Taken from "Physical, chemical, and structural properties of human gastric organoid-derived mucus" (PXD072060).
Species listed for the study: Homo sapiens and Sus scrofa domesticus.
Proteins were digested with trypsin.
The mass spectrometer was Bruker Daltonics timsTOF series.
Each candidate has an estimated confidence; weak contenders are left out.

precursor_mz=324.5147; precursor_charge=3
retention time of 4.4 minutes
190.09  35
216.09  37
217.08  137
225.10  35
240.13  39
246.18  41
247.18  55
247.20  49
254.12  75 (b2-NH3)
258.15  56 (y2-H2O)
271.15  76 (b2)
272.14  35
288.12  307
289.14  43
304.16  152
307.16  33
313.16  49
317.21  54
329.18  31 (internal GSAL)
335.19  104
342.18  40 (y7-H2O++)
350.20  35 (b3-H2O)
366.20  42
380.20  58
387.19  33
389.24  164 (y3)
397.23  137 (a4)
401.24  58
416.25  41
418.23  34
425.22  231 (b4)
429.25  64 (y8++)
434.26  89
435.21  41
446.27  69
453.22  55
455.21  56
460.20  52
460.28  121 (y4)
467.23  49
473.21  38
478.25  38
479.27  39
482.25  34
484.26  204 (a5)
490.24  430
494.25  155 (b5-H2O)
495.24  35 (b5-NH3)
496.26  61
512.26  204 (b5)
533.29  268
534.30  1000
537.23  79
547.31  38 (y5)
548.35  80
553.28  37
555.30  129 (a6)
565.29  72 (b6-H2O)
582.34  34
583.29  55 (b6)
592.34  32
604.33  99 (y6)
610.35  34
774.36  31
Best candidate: NRPGSALEK
Match probability: 99%
Mods: none; Calculated monoisotopic mass: 970.5196 Da; Mass error: +2.8 ppm; Bond coverage: 6 of 8; Precursor neutral mass: 970.522 Da